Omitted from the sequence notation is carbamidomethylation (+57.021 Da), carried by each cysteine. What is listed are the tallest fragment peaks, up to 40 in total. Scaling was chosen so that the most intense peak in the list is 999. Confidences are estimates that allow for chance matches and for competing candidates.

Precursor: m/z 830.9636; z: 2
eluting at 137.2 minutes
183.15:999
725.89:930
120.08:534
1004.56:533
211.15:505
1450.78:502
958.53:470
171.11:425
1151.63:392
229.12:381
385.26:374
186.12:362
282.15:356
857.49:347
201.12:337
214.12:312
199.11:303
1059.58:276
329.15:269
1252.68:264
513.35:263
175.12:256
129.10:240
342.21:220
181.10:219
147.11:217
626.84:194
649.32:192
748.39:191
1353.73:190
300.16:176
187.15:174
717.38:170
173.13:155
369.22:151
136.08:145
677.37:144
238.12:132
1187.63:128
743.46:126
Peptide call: PLPTTFFNTEKPIR - very high, 99%
Modifications: none; Elemental formula: C78H121N19O21; Calculated mass: 1659.8984 Da; Precursor error: +8.5 ppm; Share of listed intensity explained: 64%; Protein match: Large ribosomal subunit protein uL4m (YML6, A0A1D8PQQ9); Residues the ladder does not order: P1-L2, N8-E10, P12-I13
Ion assignments:
120.08	imm F
171.11	PT-CO internal
175.12	y1
181.10	PT-H2O internal
183.15	a2
199.11	PT internal
211.15	b2
282.15	PTT-H2O internal
300.16	PTT internal
385.26	y3
513.35	y4
626.84	y10^2
677.37	y11^2
717.38	y12-NH3^2
725.89	y12^2
857.49	y7
1004.56	y8
1151.63	y9
1252.68	y10
1353.73	y11
1450.78	y12

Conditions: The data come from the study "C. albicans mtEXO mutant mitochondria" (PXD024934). Sample: Candida albicans. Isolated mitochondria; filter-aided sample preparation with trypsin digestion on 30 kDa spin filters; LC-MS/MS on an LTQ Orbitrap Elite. Experimental condition: material: isolated mitochondria; extract: FASP trypsin digest. Digestion was done with trypsin. The mass spectrometer used was LTQ Orbitrap Elite, with HCD as the fragmentation method.